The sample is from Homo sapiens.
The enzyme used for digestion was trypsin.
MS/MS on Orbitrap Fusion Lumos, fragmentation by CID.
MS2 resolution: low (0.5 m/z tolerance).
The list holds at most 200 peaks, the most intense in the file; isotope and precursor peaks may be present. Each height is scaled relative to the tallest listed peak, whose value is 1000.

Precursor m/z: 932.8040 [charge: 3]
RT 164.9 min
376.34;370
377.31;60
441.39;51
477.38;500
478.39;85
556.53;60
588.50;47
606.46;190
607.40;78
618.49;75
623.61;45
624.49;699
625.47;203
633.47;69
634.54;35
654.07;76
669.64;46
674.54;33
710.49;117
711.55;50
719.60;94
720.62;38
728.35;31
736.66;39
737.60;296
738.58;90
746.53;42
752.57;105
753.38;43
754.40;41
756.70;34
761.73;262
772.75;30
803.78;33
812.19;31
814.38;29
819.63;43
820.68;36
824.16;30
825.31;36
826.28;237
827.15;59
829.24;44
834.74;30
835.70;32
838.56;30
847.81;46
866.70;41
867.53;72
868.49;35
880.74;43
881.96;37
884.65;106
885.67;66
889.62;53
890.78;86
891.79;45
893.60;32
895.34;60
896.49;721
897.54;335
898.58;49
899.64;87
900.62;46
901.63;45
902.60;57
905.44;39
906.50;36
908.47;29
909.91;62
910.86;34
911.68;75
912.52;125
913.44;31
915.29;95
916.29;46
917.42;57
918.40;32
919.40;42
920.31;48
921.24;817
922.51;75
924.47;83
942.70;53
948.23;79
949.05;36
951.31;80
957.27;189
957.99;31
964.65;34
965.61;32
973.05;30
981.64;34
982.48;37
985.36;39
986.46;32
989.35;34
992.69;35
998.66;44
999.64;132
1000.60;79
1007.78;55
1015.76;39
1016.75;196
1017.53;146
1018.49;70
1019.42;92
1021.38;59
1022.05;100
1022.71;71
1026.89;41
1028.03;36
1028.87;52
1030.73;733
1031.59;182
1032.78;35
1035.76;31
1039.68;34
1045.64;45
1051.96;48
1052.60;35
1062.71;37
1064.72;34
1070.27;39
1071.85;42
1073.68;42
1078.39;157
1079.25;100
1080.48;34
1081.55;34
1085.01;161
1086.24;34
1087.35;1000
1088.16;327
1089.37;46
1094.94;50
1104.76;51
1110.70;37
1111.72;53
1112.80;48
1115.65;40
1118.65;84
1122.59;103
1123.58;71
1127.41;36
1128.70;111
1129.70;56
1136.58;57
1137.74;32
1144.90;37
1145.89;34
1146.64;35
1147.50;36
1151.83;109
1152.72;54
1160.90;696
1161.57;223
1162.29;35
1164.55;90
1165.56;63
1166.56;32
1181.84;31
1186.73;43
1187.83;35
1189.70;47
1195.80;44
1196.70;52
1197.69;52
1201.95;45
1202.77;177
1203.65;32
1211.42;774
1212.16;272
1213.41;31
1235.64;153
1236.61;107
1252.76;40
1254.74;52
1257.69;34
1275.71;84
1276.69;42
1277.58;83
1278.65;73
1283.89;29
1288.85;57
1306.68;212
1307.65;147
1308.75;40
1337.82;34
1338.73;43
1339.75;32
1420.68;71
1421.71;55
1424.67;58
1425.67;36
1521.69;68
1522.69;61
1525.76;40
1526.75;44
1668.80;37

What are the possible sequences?
(+229.16)-FDSMWPELANTFEDFLFTK(+229.16)
Confidence: 99%
Alternatives: none

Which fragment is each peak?
y1 = 376.34, y2 = 477.38, y2 isotope = 478.39, y3-H2O = 606.46, y3 = 624.49, y3 isotope = 625.47, b4 = 710.49, b4 isotope = 711.55, y4-H2O = 719.60, y4-H2O isotope = 720.62, y4 = 737.60, y4 isotope = 738.58, b11-H2O²⁺ = 752.57, b11²⁺ = 761.73, y5 = 884.65, y5 isotope = 885.67, b5 = 896.49, b5 isotope = 897.54, b13²⁺ = 899.64, b14²⁺ = 957.27, y6 = 999.64, y6 isotope = 1000.60, b15²⁺ = 1030.73, b16²⁺ = 1087.35, b7 = 1122.59, b7 isotope = 1123.58, y7 = 1128.70, y7 isotope = 1129.70, b17-H2O²⁺ = 1151.83, b17²⁺ = 1160.90, b18²⁺ = 1211.42, b8 = 1235.64, b8 isotope = 1236.61, y8 = 1275.71, y8 isotope = 1276.69, b9 = 1306.68, b9 isotope = 1307.65, b10 = 1420.68, b10 isotope = 1421.71, b11 = 1521.69, b11 isotope = 1522.69, b12 = 1668.80